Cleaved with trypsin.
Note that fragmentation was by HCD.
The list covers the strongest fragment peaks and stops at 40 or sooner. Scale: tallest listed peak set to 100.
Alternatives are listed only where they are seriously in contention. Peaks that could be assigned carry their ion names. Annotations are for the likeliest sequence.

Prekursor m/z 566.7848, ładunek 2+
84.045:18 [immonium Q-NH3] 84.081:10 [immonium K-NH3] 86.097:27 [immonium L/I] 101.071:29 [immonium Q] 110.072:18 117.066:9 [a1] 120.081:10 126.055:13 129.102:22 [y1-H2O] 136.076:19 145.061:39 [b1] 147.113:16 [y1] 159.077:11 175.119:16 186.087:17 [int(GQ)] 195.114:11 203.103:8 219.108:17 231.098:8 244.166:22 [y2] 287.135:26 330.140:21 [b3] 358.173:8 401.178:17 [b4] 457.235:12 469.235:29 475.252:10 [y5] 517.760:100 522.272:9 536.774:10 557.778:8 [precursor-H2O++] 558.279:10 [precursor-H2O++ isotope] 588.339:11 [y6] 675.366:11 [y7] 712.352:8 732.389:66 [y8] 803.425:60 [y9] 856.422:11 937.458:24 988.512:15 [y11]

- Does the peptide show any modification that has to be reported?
  Reportable modification: yes; carbamylation on the N-terminus.

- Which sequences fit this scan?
  1. (+43.01)-TGQAGSLSGSPK	0.99

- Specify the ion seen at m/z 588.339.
  m/z 588.339 represents y6, namely the last 6 residues (LSGSPK), charge 1+.

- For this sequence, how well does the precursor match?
  Calculated m/z: 566.7833; error: +2.7 ppm.

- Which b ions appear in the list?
  b1, b3 and b4.